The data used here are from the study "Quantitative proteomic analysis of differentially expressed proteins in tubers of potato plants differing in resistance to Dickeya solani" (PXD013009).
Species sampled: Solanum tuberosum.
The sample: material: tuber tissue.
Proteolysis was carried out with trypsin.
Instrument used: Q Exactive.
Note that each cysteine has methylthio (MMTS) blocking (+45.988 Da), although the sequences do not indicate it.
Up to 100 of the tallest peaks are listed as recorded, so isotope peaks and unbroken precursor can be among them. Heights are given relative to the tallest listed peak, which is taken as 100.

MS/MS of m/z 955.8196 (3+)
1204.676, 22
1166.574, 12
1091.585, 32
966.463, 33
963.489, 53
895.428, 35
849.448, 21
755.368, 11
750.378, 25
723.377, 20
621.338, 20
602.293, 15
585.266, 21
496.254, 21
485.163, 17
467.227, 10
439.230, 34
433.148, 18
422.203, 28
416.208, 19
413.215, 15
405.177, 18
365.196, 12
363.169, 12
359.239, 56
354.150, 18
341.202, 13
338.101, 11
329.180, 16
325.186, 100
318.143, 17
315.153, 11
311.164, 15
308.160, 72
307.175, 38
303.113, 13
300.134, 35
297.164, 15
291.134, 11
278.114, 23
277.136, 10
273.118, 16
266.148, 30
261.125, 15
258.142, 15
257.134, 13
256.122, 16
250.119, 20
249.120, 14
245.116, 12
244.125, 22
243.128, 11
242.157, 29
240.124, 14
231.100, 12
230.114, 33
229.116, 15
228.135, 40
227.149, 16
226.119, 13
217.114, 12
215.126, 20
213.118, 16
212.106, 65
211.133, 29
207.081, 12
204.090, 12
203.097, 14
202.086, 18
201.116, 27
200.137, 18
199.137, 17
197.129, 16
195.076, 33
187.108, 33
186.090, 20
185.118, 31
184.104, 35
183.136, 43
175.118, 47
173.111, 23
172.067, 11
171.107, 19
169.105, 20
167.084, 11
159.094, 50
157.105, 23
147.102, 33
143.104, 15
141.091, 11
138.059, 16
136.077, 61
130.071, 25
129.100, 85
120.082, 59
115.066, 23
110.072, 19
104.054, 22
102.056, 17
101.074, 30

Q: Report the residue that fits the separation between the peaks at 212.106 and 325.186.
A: The gap amounts to 113.080; the matching residue is leucine or isoleucine (L/I) at residue mass 113.084.

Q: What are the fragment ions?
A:
- 175.118: y1
- 359.239: y3
- 621.338: y5
- 750.378: y6
- 849.448: y7
- 963.489: y8
- 1091.585: y9
- 1204.676: y10
- 212.106: b2
- 325.186: b3
- 439.230: b4
- 602.293: b5
- 195.076: b2-17
- 307.175: b3-18
- 308.160: b3-17
- 422.203: b4-17
- 585.266: b5-17
- 329.180: int. TQV
- 102.056: Imm-E
- 104.054: Imm-M
- 120.082: Imm-F
- 136.077: Imm-Y

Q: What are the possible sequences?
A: NPLNYTQVSVMADDILKNVEFDALR (near certain)

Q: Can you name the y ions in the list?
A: y1, y3, y5, y6, y7, y8, y9 and y10.

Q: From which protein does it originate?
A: F-ATPase gamma subunit (KY290_018790, A0ABQ7VF72), residues 174 to 198 (not unique: other genes encoding it, 1).